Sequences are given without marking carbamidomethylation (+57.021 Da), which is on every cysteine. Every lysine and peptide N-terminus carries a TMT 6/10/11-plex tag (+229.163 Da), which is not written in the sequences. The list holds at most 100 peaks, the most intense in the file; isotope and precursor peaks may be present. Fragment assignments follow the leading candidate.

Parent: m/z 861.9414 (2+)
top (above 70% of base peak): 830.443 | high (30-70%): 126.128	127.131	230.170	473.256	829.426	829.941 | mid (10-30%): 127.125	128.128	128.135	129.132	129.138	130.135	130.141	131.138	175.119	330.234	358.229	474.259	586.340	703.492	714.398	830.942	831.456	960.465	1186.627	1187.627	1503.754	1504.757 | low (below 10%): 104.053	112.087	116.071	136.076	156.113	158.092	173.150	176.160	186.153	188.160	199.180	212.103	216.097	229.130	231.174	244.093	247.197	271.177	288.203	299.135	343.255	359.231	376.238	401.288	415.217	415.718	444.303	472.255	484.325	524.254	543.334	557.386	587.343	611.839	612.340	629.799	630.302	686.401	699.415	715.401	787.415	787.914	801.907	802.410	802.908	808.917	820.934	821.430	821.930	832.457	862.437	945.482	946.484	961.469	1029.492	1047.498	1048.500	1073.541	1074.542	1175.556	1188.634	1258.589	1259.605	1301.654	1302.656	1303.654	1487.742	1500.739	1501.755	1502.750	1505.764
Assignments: 175.119 y1, 288.203 y2, 401.288 y3, 358.229 b1, 473.256 b2, 586.340 b3, 714.398 b4, 829.426 b5, 960.465 b6, 1047.498 b7, 1175.556 b8, 158.092 y1-17, 271.177 y2-17, 484.325 y4-64, 699.415 y6-64, 945.482 y8-64, 1073.541 y9-64, 1186.627 y10-64, 1301.654 y11-64, 1029.492 b7-18, 1258.589 b9-64, 330.234 a1, 686.401 a4, 829.941 p-64^2, 104.053 imm M, 112.087 imm R-17, 230.170 whole tag, 126.128 reporter, 127.125 reporter, 127.131 reporter, 128.128 reporter, 128.135 reporter, 129.132 reporter, 129.138 reporter, 130.135 reporter, 130.141 reporter, 131.138 reporter, 231.174 whole tag iso1, 359.231 b1 iso1, 474.259 b2 iso1, 587.343 b3 iso1, 715.401 b4 iso1, 830.443 p-64^2 iso1, 830.942 p-64^2 iso2, 946.484 y8-64 iso1, 961.469 b6 iso1, 1048.500 b7 iso1, 1074.542 y9-64 iso1, 1187.627 y10-64 iso1, 1188.634 y10-64 iso2, 1302.656 y11-64 iso1, 1303.654 y11-64 iso2
Hits:
1. QDLQDMSQM(ox)ILR - 0.99
Mods: oxidation on M9; Mass error: +2.3 ppm; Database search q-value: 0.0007; From protein: Protein-arginine deiminase type-2 (Padi2, Q08642); Position in protein: 184-195; Species: Mus musculus; Observed mass: 1721.868 Da

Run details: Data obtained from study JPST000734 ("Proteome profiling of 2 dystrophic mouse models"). Material from Mus musculus was analysed. Sample conditions: strain: C57BL/6 background; material: tibialis anterior muscle; health: mixed: healthy and Duchenne muscular dystrophy models; time: 80 weeks of age; multiplexed genotypes: wild type, mdx, mdx52 (3 mice each); fraction: IEF fraction 17. Peptides were produced with trypsin as the protease. Fragment spectra were generated by HCD and measured on Q Exactive.